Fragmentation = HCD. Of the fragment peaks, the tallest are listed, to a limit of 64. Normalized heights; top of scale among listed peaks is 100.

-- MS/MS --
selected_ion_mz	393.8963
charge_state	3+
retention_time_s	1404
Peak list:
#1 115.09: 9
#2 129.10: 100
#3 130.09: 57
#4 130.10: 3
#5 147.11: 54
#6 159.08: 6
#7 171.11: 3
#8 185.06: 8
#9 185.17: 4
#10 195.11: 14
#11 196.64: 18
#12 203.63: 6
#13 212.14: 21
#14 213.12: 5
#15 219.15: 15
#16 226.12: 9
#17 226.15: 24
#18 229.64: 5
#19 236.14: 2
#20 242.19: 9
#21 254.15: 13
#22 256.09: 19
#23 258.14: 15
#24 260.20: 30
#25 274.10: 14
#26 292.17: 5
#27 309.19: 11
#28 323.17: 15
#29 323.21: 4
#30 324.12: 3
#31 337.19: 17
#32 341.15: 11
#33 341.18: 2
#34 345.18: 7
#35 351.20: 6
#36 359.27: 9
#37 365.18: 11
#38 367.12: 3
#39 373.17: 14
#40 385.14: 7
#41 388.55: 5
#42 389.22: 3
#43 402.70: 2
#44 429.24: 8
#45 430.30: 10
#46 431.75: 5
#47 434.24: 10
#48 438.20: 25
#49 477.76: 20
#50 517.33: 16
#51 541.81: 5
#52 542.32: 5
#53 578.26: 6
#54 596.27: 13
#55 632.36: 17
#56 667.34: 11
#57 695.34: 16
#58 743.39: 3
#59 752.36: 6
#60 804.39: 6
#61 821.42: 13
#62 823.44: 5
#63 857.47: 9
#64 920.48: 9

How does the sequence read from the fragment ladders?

Taking the precursor at m/z 393.8963 with its charge of 3+, we get a neutral mass of 1178.667 Da.

The y-ion series, read from the C-terminus, with a start of 19.018 (water plus a proton):
y1 147.11: +128.09 = K
y2 260.20: +113.09 = L/I
y3 359.27: +99.07 = V
y4 430.30: +71.03 = A
y5 517.33: +87.03 = S
y6 632.36: +115.03 = D
y8 857.47: +225.11 = a gap, perhaps P + Q
Taking the last y ion from MH+ leaves 322.20 = an open gap

Starting from a proton (1.007), the b series reads from the N-terminus:
b2 226.15: +225.14 = a gap, perhaps K + P
b3 323.21: +97.06 = P
b? 821.42: +498.21 = an open gap
b? 920.48: +99.06 = V
Delta (MH+ - H2O - last b): 241.18 = a gap, perhaps K + L/I

Result: {225.14}P{225.11}DSAVLK, incomplete where a mass is shown. Leu and Ile weigh the same, so both are written L.

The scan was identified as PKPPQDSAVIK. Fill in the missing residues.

225.14: PK, 225.148 by calculation
225.11: PQ, 225.111 by calculation
Peptide mass: 1178.666 Da (calculated).

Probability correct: 99%
Annotated peaks: y1-18 (129.10) | y1-17 (130.09) | y1 (147.11) | b2 (226.15) | y2-18 (242.19) | internal DSA-18 (256.09) | internal SAV (258.14) | y2 (260.20) | internal DSA (274.10) | b6-18^2 (323.17) | b3 (323.21) | internal PQD (341.15) | y3 (359.27) | internal DSAV (373.17) | b8-17^2 (402.70) | y8^2 (429.24) | y4 (430.30) | internal PPQD (438.20) | y9^2 (477.76) | y5 (517.33) | y10^2 (541.81) | y10^2 iso1 (542.32) | internal PPQDSA (596.27) | y6 (632.36) | y7-17 (743.39) | b8-17 (804.39) | b8 (821.42) | y8 (857.47) | b9 (920.48)